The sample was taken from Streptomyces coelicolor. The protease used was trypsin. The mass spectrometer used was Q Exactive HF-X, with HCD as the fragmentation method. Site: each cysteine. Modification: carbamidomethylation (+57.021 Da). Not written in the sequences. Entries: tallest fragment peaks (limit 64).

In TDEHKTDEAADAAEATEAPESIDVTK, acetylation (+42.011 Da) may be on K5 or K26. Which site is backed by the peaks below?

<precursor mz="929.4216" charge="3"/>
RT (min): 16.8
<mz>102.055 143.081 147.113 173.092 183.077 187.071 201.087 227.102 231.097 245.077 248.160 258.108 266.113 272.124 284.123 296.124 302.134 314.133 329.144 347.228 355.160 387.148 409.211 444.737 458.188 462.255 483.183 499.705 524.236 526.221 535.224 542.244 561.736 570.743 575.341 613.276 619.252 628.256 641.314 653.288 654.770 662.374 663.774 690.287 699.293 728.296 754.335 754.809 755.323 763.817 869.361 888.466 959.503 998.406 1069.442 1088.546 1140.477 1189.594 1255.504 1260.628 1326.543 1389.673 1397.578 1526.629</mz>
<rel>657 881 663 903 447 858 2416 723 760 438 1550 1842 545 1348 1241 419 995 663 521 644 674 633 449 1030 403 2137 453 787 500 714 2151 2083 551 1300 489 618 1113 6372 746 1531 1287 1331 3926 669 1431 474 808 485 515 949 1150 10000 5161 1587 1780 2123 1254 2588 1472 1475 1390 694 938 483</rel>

ion(s): b11 2+ at 628.256, y8 at 888.466 and y9 at 959.503 | fits: K5 | does not fit: K26. The modified site is K5, giving TDEHK(ac)TDEAADAAEATEAPESIDVTK.

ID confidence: 0.99
Annotated peaks: y1 at 147.113 | y2 at 248.160 | y3 at 347.228 | y4 at 462.255 | y5 at 575.341 | y6 at 662.374 | y8 at 888.466 | y8 2+ at 444.737 | y9 at 959.503 | y10 at 1088.546 | y11 at 1189.594 | y12 at 1260.628 | y13 at 1389.673 | b4 at 483.183 | b5 at 653.288 | b6 at 754.335 | b7 at 869.361 | b8 at 998.406 | b8 2+ at 499.705 | b9 at 1069.442 | b9 2+ at 535.224 | b10 at 1140.477 | b10 2+ at 570.743 | b11 at 1255.504 | b11 2+ at 628.256 | b12 at 1326.543 | b12 2+ at 663.774 | b13 at 1397.578 | b13 2+ at 699.293 | b14 at 1526.629 | b14 2+ at 763.817 | b9-H2O 2+ at 526.221 | b10-H2O 2+ at 561.736 | b11-H2O 2+ at 619.252 | b12-H2O 2+ at 654.770 | b13-H2O 2+ at 690.287 | b14-H2O 2+ at 754.809 | internal-AA at 143.081 | internal-AT at 173.092 | internal-EA-H2O at 183.077 | internal-AD at 187.071 | internal-EA at 201.087 | internal-PE at 227.102 | internal-TE at 231.097 | internal-DE at 245.077 | internal-AAD at 258.108 | internal-EAA at 272.124 | internal-EAT-H2O at 284.123 | internal-PES-H2O at 296.124 | internal-EAT at 302.134 | internal-PES at 314.133 | internal-AADA at 329.144 | internal-DEAA at 387.148 | internal-PESID at 542.244 | internal-PESIDV at 641.314 | E immonium at 102.055